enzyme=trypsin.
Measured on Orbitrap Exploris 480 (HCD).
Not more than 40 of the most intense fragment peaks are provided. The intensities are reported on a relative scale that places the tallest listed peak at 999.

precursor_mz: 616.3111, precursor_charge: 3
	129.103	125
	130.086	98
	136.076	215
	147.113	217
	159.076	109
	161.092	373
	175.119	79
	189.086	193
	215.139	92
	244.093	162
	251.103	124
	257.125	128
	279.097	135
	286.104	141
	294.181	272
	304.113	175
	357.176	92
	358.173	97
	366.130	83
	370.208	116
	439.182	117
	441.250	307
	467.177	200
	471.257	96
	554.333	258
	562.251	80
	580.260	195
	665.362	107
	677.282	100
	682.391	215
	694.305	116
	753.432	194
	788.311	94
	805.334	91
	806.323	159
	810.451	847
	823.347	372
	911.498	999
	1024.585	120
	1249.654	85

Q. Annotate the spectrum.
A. y1 +K at 147.113, y2 +F at 294.181, y3 +F at 441.250, y4 +L at 554.333, y5 +Q at 682.391, y6 +A at 753.432, y7 +G at 810.451, y8 +T at 911.498, y9 +L at 1024.585, b2 +TS at 189.086, b3 +D at 304.113, b4 +Y at 467.177, b5 +L at 580.260, b6 +N at 694.305, b7 +E at 823.347, y1-18 at 129.103, y1-17 at 130.086, y5-17 at 665.362, y11-18 at 1249.654, b3-18 at 286.104, b5-18 at 562.251, b6-17 at 677.282, b7-18 at 805.334, b7-17 at 806.323, a2 at 161.092, a4 at 439.182, internal TG at 159.076, internal LT at 215.139, internal NE at 244.093, internal DY-28 at 251.103, internal GAQ at 257.125, internal DY at 279.097, internal LNE at 357.176, internal TGAQ at 358.173, internal SDY at 366.130, internal GAQL at 370.208, Y immonium at 136.076

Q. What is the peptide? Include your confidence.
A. TSDYLNELTGAQLFFK (confident)

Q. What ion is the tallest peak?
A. The peak at m/z 911.498 is assigned to y8, which represents the last 8 residues (TGAQLFFK), charge 1+.